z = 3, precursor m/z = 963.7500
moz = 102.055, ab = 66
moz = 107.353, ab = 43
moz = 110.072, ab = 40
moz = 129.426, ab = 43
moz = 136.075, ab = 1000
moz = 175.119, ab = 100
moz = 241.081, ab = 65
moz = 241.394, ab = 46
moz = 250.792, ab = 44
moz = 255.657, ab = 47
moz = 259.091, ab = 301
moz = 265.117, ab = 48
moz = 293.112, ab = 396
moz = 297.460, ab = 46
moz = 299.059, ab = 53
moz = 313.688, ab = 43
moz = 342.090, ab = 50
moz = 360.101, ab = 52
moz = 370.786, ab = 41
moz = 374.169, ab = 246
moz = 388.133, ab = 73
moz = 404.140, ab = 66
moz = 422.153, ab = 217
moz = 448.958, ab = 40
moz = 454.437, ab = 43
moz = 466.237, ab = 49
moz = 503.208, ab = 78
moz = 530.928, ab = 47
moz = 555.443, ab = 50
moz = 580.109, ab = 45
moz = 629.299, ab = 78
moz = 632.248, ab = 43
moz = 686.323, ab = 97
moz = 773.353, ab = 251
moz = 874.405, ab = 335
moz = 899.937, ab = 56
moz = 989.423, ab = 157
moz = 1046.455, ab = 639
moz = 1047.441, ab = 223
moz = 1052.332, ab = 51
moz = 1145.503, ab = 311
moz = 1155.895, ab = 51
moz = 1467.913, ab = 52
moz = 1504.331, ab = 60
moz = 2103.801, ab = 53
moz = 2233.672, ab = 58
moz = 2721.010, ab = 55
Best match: QVYEEEYGSSLEDDVVGDTSGYYQR via the M+1 peak 70%; else Q[+0.9840]VYEEEYGSSLEDDVVGDTSGYYQR 20%
Protein's organism: Homo sapiens
Fragment assignments for the leading candidate: E immonium at 102.055, Y immonium at 136.075, y1 at 175.119, internal-EE-H2O at 241.081, internal-EE at 259.091, internal-YE-CO at 265.117, internal-YE at 293.112, internal-EDD-H2O at 342.090, internal-EDD at 360.101, b3-NH3 at 374.169, internal-EEE at 388.133, internal-YEE-H2O at 404.140, internal-YEE at 422.153, y3 at 466.237, b4-NH3 at 503.208, y4 at 629.299, b5-NH3 at 632.248, y5 at 686.323, y6 at 773.353, y7 at 874.405, y8 at 989.423, y9 at 1046.455, y19-NH3 2+ at 1047.441, y10 at 1145.503

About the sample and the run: This sample is of Homo sapiens origin. Sample conditions: strain: HUVEC (primary human umbilical vein endothelial cells); material: endothelial cells; extract: cytoplasmic protein fraction; treatment: untreated control; method: Q Exactive, data-dependent acquisition, label-free. Protease used: trypsin. The data were collected using HCD fragmentation.